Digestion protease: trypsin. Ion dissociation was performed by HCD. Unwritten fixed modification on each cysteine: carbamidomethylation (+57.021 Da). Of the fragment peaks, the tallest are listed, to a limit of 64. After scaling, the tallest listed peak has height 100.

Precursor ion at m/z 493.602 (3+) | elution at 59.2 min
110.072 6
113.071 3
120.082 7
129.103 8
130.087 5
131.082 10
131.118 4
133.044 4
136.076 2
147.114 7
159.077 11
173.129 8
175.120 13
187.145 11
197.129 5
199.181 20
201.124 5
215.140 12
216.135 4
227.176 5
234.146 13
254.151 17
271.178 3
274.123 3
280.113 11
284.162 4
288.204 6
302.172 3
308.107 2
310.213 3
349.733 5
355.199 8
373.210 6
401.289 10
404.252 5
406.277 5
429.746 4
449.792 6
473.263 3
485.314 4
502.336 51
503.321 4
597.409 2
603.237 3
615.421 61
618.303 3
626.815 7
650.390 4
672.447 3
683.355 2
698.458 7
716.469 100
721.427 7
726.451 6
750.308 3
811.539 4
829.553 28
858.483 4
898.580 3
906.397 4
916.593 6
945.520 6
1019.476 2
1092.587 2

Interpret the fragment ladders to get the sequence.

The 3+ precursor at m/z 493.602 corresponds to a neutral mass of 1477.784 Da.

Series: y; read from: C-terminus; start: water plus a proton (19.018):
y1 147.114: +128.096 = K
y2 234.146: +87.032 = S
y4 404.252: +170.106 = a gap that may be A + V, or G + L/I (this step gives no order)
y5 503.321: +99.069 = V
y6 650.390: +147.069 = F
y7 721.427: +71.037 = A
y8 858.483: +137.056 = H
y9 945.520: +87.037 = S
y10 1092.587: +147.067 = F
Gap between the last y ion and the whole peptide (MH+): 386.20 = a gap, left open

Combined: [386.20 Da]FSHAFV[170.106 Da]SK. These steps give only the mass of each gap.

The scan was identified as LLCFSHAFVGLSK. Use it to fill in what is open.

- LLC(cam): calculated 386.199, observed 386.20
- GL: calculated 170.106, observed 170.106
Peptide mass: 1477.775 Da (calculated).

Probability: 99%
Peaks accounted for: 199.181 [a2+] | 234.146 [y2+] | 129.103 [y1-H2O+] | 721.427 [y7+] | 626.815 [y11++] | 120.082 [F immonium] | 147.114 [y1+] | 110.072 [H immonium] | 945.520 [y9+] | 404.252 [y4+] | 130.087 [y1-NH3+] | 227.176 [b2+] | 133.044 [C(cam) immonium] | 650.390 [y6+] | 485.314 [y5-H2O+] | 429.746 [y8++] | 216.135 [y2-H2O+] | 503.321 [y5+] | 858.483 [y8+] | 473.263 [y9++] | 618.303 [y11-NH3++] | 1092.587 [y10+] | 683.355 [y12++]
Further peaks fit a co-eluting peptide: ASLTLTLLR/2 at m/z 494.32, with 159.077 [b2+] | 175.120 [y1+] | 288.204 [y2+] | 373.210 [b4+] | 401.289 [y3+] | 502.336 [y4+] | 615.421 [y5+] | 716.469 [y6+] | 829.553 [y7+] | 916.593 [y8+]